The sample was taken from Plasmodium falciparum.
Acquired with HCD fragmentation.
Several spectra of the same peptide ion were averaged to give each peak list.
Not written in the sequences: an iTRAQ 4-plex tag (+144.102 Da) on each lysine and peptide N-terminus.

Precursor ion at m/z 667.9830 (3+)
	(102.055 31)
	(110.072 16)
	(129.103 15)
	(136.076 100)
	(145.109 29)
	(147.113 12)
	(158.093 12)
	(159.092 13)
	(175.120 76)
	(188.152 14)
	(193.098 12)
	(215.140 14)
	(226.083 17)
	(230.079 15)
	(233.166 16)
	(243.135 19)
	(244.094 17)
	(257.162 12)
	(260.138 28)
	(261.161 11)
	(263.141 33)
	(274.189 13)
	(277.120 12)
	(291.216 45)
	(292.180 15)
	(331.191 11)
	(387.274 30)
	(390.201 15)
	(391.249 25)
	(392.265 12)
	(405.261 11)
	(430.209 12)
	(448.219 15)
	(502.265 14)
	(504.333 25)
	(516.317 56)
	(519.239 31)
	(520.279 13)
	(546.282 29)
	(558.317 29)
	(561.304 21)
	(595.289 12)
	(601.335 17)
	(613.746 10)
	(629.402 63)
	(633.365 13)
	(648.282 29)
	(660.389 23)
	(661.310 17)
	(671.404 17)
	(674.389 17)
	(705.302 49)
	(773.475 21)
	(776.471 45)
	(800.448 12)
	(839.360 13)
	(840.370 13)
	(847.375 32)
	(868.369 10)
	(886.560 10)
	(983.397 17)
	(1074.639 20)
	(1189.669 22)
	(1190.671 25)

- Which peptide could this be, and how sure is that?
  1. MNEEGYDNEFLELVR - 99%

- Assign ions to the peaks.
  175.120  y1
274.189  y2
387.274  y3
516.317  y4
629.402  y5
776.471  y6
519.239  b3
648.282  b4
705.302  b5
868.369  b6
983.397  b7
158.093  y1-NH3
257.162  y2-NH3
840.370  a6
390.201  int(EFL)
102.055  immonium E
136.076  immonium Y
145.109  tag ion

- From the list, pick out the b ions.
  b3, b4, b5, b6 and b7.

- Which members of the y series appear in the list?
  y1, y2, y3, y4, y5 and y6.

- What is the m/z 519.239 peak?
  What appears at m/z 519.239 is b3, namely the first 3 residues (MNE), charge 1+.